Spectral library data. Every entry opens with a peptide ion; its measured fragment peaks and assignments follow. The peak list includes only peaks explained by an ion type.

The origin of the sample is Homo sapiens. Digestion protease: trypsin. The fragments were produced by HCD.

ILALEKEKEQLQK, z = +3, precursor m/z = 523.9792
101.0713	12 immonium Q
102.0553	14 immonium E
129.1022	100 y1-H2O
130.0863	23 y1-NH3
147.1125	30 y1
199.1802	41 a2
227.1748	13 b2
258.1440	13 y2-NH3
515.7994	8 y8^2+
571.3130	7 y9-H2O^2+
672.3798	19 y11^2+
728.9181	12 y12^2+
773.4547	6 y6
902.4890	10 y7
1030.5912	7 y8
Match probability: 0.99

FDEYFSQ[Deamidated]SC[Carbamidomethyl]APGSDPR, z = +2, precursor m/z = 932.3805
120.0811	9 immonium F
136.0761	4 immonium Y
175.1194	6 y1
235.1079	5 a2
245.0770	5 DE internal
255.1453	2 y2-NH3
263.1029	16 b2
265.1182	3 EY-CO internal
272.1719	100 y2
283.1439	2 YF-CO internal
293.1131	3 EY internal
311.1391	2 YF internal
357.1416	2 PGSD internal
364.1504	2 a3
392.1455	19 b3
408.1395	6 DEY internal
527.2139	4 a4
555.2084	7 b4
628.3054	25 y6
674.2844	2 a5
699.3419	7 y7
702.2737	1 b5
859.3719	6 y8
946.4045	16 y9
1075.4474	7 y10
1144.4703	2 y11-H2O
1162.4794	25 y11
1291.5315	2 y12-H2O
1309.5492	13 y12
1472.6028	2 y13
Match probability: 0.99

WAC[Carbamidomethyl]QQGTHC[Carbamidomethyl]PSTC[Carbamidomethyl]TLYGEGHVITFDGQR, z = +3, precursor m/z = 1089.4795
110.0712	11 immonium H
159.0914	14 immonium W
175.1189	14 y1
289.0966	11 C[Carbamidomethyl]Q internal
360.1982	100 y3
418.1538	17 b3
475.2241	11 y4
536.7794	15 y9^2+
565.2884	9 y10^2+
622.2897	13 y5
658.3300	16 y12^2+
723.3412	52 y6
739.8544	19 y13^2+
836.4240	81 y7
935.4926	41 y8
969.3964	15 b8
1069.5055	28 y19^2+
1072.5609	14 y9
1083.8099	21 p-NH3^3+
1111.5719	55 y10-H2O
1129.5619	20 y10
1149.5089	14 y20^2+
1166.4647	17 b20^2+
1218.0635	14 y21^2+
1259.5686	9 y22-H2O^2+
1297.0615	10 y23^2+
1315.6409	46 y12
1478.7120	24 y13
Match probability: 0.99

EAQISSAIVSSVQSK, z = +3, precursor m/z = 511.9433
129.1026	16 y1-H2O
147.1130	15 y1
157.1339	27 AI-CO internal
159.1129	10 VS-CO internal
183.0767	10 b2-H2O
185.1287	12 AI internal
187.1083	10 VS internal
200.1032	8 AQ internal
201.1235	12 IS internal
228.1347	10 VQ internal
234.1449	17 y2
311.1368	33 b3-H2O
329.1460	13 b3
344.1932	13 y3-H2O
345.1768	20 y3-NH3
362.2052	17 y3
424.2198	13 b4-H2O
461.2735	14 y4
548.3057	30 y5
603.3469	42 y12^2+
635.3373	100 y6
669.3193	19 b7-H2O
687.3303	15 b7
734.4062	54 y7
Match probability: 0.99